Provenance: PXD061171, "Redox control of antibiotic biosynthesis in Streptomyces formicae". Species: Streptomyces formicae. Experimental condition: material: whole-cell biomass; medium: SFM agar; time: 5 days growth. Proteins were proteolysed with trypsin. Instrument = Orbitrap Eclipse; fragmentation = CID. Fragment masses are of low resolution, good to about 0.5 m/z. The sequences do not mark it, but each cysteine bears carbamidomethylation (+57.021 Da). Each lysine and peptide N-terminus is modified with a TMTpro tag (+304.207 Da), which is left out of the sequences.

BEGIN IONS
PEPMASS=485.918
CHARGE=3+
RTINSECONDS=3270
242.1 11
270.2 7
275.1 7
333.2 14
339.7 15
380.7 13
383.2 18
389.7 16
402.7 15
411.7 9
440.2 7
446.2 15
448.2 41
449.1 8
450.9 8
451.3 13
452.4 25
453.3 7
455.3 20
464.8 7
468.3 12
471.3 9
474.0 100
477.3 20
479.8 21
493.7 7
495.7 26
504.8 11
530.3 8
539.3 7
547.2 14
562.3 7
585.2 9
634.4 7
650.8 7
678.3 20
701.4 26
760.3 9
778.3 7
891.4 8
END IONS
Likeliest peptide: FPESGSVDGTR
Posterior probability: 99%
Modifications: only the fixed ones | Chemical formula: C56[13C]7H99N15[15N]2O22 | Calculated mass: 1454.7326 Da | Matched intensity: 49% | Cleavages seen: 7 of 10 | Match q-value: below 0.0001 | Protein: Chaperone protein DnaK (dnaK, A0A291QK95) | Residues: 80-90 | Protein's organism: Streptomyces formicae | Measured neutral mass: 1454.732 Da
Assigned peaks: 448.2 (y4), 452.4 (b1), 678.3 (b3), 455.3 (b6^2), 383.2 (b4^2), 389.7 (y8^2), 402.7 (b5-H2O^2), 339.7 (b3^2), 547.2 (y5), 333.2 (y3), 380.7 (y8-H2O^2), 504.8 (b7^2), 411.7 (b5^2), 760.3 (y8-H2O), 530.3 (y5-NH3), 449.1 (y4 iso1), 891.4 (b6-H2O), 493.7 (y10-H2O^2), 453.3 (b1 iso1), 778.3 (y8), 562.3 (b8^2), 634.4 (y6)